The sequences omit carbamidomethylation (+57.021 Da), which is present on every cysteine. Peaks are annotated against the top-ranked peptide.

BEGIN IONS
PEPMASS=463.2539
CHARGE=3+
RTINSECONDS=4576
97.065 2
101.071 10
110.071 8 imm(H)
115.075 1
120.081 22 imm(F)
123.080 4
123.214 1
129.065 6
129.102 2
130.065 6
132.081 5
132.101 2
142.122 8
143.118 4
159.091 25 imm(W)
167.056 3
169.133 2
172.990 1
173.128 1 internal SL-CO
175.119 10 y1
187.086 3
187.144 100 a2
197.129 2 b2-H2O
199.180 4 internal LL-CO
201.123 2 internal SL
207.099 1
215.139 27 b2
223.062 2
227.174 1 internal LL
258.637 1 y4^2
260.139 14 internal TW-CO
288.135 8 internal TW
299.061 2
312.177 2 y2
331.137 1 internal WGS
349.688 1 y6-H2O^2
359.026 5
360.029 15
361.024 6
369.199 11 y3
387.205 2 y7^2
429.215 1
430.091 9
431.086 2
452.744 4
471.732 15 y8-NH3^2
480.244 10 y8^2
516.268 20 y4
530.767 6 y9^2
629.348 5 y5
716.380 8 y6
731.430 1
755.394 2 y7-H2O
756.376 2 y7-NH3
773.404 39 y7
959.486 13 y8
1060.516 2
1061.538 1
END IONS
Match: TLLTWGSLFGHR, 0.99
Mods: none
Elemental formula: C65H98N18O16
Theoretical neutral mass: 1386.7408 Da
Error: -0.7 ppm
Share of listed intensity explained: 77%
Bond coverage: 10 of 11
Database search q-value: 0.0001
Order taken from the database: T1-L2

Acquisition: The sample was prepared from Mus musculus. Enzyme used for proteolysis: trypsin. The mass spectrometer used was Q Exactive, with HCD as the fragmentation method.